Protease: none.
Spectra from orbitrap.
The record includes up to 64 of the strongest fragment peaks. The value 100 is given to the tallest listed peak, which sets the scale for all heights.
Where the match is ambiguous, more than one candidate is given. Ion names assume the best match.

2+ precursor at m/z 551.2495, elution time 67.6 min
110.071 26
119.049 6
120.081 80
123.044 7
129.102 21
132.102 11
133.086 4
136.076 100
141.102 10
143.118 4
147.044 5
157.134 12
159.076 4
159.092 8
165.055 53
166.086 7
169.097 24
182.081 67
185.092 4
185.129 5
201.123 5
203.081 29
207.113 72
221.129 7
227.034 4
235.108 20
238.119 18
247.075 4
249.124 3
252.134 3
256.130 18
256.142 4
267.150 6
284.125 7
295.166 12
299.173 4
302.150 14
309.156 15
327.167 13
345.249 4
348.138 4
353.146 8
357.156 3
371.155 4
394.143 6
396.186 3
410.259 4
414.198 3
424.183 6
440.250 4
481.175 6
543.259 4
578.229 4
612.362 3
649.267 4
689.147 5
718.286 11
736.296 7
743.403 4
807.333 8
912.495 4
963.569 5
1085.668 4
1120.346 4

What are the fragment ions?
{"182.081": "y1", "295.166": "y2", "235.108": "b2", "481.175": "b4", "578.229": "b5", "649.267": "b6", "736.296": "b7", "807.333": "b8", "348.138": "b3-H2O", "718.286": "b7-H2O", "207.113": "a2", "141.102": "int. PA-CO", "157.134": "int. AL-CO", "159.076": "int. AS", "169.097": "int. PA", "185.129": "int. AL", "238.119": "int. PAS-H2O", "247.075": "int. MD", "256.130": "int. PAS", "284.125": "int. DPA", "327.167": "int. PASA", "371.155": "int. DPAS", "394.143": "int. FMD", "440.250": "int. PASAL", "120.081": "imm F", "136.076": "imm Y"}

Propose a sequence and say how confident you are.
{"SFMDPASALY": 0.99}

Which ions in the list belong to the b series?
b2, b4, b5, b6, b7 and b8.

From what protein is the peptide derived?
Proteasome subunit beta type-4 (PSMB4, P28070), residues 30 to 39.